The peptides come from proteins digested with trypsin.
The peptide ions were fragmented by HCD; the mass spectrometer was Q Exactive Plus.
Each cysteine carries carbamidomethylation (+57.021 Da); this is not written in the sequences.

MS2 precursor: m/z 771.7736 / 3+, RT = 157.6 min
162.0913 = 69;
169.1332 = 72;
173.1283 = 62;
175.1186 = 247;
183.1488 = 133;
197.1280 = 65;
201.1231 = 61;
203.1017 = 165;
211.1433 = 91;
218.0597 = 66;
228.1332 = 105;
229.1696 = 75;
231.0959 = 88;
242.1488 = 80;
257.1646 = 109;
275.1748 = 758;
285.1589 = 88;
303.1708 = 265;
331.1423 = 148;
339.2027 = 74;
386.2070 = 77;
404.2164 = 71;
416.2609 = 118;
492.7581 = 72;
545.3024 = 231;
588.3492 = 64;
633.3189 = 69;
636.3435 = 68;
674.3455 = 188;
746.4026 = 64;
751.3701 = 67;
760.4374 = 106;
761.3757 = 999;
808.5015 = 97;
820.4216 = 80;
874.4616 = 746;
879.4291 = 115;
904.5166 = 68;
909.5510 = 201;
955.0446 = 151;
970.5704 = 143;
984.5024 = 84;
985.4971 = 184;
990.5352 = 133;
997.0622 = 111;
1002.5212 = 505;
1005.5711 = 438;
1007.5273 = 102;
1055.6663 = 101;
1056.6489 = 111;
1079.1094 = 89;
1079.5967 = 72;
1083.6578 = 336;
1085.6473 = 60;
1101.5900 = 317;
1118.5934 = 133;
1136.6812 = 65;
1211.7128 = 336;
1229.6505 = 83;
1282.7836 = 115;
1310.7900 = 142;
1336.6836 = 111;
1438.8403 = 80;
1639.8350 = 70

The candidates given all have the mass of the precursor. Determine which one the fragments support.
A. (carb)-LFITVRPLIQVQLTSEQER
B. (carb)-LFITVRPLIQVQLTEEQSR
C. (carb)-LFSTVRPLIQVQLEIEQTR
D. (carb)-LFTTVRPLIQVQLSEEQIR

Choice D, (carb)-LFTTVRPLIQVQLSEEQIR.

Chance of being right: 90%
Ions assigned:
- int TV-CO, 173.1283
- y1, 175.1186
- int PL-CO, 183.1488
- int TV, 201.1231
- int TT, 203.1017
- int PL, 211.1433
- int QV, 228.1332
- int IQ, 242.1488
- y3, 416.2609
- y8-H2O(2+), 492.7581
- y4, 545.3024
- y5, 674.3455
- y6, 761.3757
- y7, 874.4616
- y15(2+), 904.5166
- y16(2+), 955.0446
- y8-H2O, 984.5024
- y8-NH3, 985.4971
- y17-NH3(2+), 997.0622
- y8, 1002.5212
- y17(2+), 1005.5711
- y18(2+), 1079.1094
- y9, 1101.5900
- y10, 1229.6505